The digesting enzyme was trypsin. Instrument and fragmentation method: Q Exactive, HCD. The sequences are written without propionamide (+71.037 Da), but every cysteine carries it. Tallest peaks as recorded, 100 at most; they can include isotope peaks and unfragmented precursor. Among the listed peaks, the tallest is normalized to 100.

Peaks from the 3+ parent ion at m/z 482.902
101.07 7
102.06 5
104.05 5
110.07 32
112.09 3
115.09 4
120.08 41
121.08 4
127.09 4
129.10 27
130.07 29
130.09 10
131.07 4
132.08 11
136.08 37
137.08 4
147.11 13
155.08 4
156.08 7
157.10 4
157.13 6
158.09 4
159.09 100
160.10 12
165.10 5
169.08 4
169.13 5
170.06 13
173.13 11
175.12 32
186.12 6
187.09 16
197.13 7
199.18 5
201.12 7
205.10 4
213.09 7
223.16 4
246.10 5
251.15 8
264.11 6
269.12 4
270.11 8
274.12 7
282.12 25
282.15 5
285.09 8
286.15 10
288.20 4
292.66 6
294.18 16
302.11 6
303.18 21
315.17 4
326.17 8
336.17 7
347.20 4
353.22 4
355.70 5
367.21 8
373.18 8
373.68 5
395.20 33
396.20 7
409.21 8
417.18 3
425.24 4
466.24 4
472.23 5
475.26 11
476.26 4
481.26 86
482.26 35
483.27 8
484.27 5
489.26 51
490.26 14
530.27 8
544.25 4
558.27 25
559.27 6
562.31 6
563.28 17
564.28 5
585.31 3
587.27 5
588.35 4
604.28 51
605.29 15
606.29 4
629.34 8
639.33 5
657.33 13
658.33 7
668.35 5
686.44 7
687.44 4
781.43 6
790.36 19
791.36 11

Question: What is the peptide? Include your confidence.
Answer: GSHLYVWDWQR
Confidence: 0.99
Competing matches: none

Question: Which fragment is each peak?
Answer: [(175.12, "y1"), (303.18, "y2"), (489.26, "y3"), (604.28, "y4"), (790.36, "y5"), (282.12, "b3"), (395.20, "b4"), (558.27, "b5"), (657.33, "b6"), (158.09, "y1-NH3"), (286.15, "y2-NH3"), (472.23, "y3-NH3"), (264.11, "b3-H2O"), (639.33, "b6-H2O"), (367.21, "a4"), (629.34, "a6"), (223.16, "internal HL-CO"), (251.15, "internal HL"), (274.12, "internal WD-CO"), (302.11, "internal WD"), (562.31, "internal LYVW"), (101.07, "Q immonium"), (110.07, "H immonium"), (112.09, "R-NH3 immonium"), (136.08, "Y immonium"), (159.09, "W immonium"), (137.08, "Y immonium isotope"), (160.10, "W immonium isotope"), (396.20, "b4 isotope"), (490.26, "y3 isotope"), (559.27, "b5 isotope"), (605.29, "y4 isotope"), (606.29, "y4 2nd isotope"), (658.33, "b6 isotope"), (791.36, "y5 isotope")]

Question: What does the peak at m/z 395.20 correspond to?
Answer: The signal at m/z 395.20 corresponds to b4, namely the first 4 residues (GSHL), charge 1+.

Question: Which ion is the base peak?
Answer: Identity of m/z 159.09: W immonium - the immonium ion of tryptophan.